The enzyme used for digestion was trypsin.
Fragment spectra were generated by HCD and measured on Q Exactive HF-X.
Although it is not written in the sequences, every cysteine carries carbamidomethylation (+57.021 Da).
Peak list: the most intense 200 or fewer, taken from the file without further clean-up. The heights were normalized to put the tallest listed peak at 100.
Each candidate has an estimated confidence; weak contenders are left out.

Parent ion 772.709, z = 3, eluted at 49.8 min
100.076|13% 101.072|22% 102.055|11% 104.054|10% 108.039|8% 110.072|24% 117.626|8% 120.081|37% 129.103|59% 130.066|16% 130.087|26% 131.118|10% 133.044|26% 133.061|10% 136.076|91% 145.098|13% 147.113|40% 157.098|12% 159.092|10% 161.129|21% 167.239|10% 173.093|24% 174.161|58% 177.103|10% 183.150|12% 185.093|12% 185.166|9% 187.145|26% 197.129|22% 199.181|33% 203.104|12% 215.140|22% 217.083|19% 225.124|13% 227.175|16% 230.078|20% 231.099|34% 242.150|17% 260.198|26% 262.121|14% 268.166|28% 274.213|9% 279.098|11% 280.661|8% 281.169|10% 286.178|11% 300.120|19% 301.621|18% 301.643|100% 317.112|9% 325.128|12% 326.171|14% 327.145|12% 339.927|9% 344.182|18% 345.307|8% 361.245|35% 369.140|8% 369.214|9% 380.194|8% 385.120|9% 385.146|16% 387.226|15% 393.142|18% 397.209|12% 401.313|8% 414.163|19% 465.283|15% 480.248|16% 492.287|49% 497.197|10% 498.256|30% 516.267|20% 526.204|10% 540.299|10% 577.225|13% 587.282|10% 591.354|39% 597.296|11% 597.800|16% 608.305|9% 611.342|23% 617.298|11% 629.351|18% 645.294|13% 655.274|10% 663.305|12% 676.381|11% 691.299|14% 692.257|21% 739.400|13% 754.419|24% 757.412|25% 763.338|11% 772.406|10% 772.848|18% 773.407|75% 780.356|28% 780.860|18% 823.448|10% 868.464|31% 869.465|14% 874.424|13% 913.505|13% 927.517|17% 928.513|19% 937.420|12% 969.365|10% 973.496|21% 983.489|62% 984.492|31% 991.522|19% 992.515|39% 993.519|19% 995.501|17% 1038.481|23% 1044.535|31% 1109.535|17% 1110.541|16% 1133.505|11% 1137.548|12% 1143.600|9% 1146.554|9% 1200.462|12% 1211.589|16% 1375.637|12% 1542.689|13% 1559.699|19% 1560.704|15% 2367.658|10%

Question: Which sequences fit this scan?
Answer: ATLTELQPSDNYDNYVMTIK
Conf.: firm
Could also be: -

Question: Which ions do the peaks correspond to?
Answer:
  101.072 imm. Q
  102.055 imm. E
  104.054 imm. M
  129.103 y1-H2O
  130.087 y1-NH3
  136.076 imm. Y
  145.098 a2
  147.113 y1
  173.093 b2
  260.198 y2
  268.166 b3-H2O
  286.178 b3
  300.120 internal PSD
  317.112 internal SDN
  326.171 internal LTE-H2O
  344.182 internal LTE
  361.245 y3
  369.214 b4-H2O
  387.226 b4
  393.142 internal DNY
  414.163 internal PSDN
  492.287 y4
  498.256 b5-H2O
  516.267 b5
  577.225 internal PSDNY
  591.354 y5
  611.342 b6-H2O
  629.351 b6
  692.257 internal PSDNYD
  739.400 b7-H2O
  754.419 y6
  757.412 b7
  780.356 y13++
  780.860 y13++ iso1
  868.464 y7
  869.465 y7 iso1
  983.489 y8
  984.492 y8 iso1
  1146.554 y9
  1375.637 y11
  1542.689 y13-NH3
  1559.699 y13
  1560.704 y13 iso1

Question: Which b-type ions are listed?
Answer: b2, b3, b4, b5, b6 and b7.

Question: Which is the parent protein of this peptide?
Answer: Complement C3 (c3, P23667), residues 207 to 226; the same sequence is also encoded elsewhere (other genes: 1).